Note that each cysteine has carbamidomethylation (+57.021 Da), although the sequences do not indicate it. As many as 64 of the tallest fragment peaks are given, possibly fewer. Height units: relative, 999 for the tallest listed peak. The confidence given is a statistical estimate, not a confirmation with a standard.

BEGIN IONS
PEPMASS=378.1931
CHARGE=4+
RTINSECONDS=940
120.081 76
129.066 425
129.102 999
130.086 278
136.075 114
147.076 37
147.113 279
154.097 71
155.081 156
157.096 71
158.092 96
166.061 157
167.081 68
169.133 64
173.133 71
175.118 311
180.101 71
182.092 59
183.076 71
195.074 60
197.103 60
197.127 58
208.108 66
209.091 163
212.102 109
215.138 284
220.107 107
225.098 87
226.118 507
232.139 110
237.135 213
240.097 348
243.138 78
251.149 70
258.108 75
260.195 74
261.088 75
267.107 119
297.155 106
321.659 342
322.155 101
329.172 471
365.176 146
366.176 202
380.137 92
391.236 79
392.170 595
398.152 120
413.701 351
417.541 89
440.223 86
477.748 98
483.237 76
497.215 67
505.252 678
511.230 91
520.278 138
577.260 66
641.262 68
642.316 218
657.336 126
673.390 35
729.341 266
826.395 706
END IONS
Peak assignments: y1 (175.118), y2 (232.139), y3 (392.170), y4 (505.252), y5 (642.316), y5²⁺ (321.659), y6 (729.341), y6²⁺ (365.176), y7 (826.395), y7²⁺ (413.701), y8²⁺ (477.748), y1-NH3 (158.092), a2 (215.138)
Top hit: LEQANKPSHLCGR [99%]
Explained intensity: 36% | Bond coverage: 8 of 12 | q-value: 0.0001 | Measured neutral mass: 1508.743 Da | Order not fixed by the main ion series: L1-N5

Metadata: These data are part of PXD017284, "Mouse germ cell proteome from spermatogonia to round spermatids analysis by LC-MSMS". The sample comes from Mus musculus. The protein sample was treated with trypsin for digestion. The instrument in this experiment was Q Exactive HF; ions were fragmented by HCD.